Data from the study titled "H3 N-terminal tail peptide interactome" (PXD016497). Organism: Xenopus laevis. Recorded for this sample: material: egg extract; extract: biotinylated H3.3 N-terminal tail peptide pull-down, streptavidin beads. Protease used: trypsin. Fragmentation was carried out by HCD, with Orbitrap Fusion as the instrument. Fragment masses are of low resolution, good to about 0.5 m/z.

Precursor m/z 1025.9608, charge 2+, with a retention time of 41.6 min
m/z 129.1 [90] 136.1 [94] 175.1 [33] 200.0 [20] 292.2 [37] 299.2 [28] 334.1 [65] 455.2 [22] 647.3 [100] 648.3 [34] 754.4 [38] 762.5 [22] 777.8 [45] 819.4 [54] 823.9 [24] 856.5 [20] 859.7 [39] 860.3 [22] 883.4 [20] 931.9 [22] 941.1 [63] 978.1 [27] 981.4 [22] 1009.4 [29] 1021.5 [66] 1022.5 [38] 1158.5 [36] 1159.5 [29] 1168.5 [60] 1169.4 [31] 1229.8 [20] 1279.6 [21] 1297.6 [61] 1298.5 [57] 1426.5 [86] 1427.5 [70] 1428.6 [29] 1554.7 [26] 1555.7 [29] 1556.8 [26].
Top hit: AVYYKEEFSDGDGWTQR
Probability correct: 99%
Share of listed intensity explained: 72%
Cleavages seen: 11 of 16
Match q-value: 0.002
Order taken from the database: A1-V2, S9-D10, G13-Q16
Fragment matches:
m/z 129.1 [90] [n/a] 136.1 [94] [immonium Y] 175.1 [33] [y1+] 200.0 [20] [n/a] 292.2 [37] [n/a] 299.2 [28] [n/a] 334.1 [65] [b3+] 455.2 [22] [n/a] 647.3 [100] [y5+] 648.3 [34] [y5+ isotope] 754.4 [38] [b6+] 762.5 [22] [y6+] 777.8 [45] [y13++] 819.4 [54] [y7+] 823.9 [24] [n/a] 856.5 [20] [n/a] 859.7 [39] [y14++] 860.3 [22] [n/a] 883.4 [20] [b7+] 931.9 [22] [y15-H2O++] 941.1 [63] [y15++] 978.1 [27] [n/a] 981.4 [22] [y16-H2O++] 1009.4 [29] [n/a] 1021.5 [66] [y9+] 1022.5 [38] [y9+ isotope] 1158.5 [36] [n/a] 1159.5 [29] [n/a] 1168.5 [60] [y10+] 1169.4 [31] [y10+ isotope] 1229.8 [20] [n/a] 1279.6 [21] [y11-H2O+] 1297.6 [61] [y11+] 1298.5 [57] [y11+ isotope] 1426.5 [86] [y12+] 1427.5 [70] [y12+ isotope] 1428.6 [29] [n/a] 1554.7 [26] [y13+] 1555.7 [29] [y13+ isotope] 1556.8 [26] [n/a].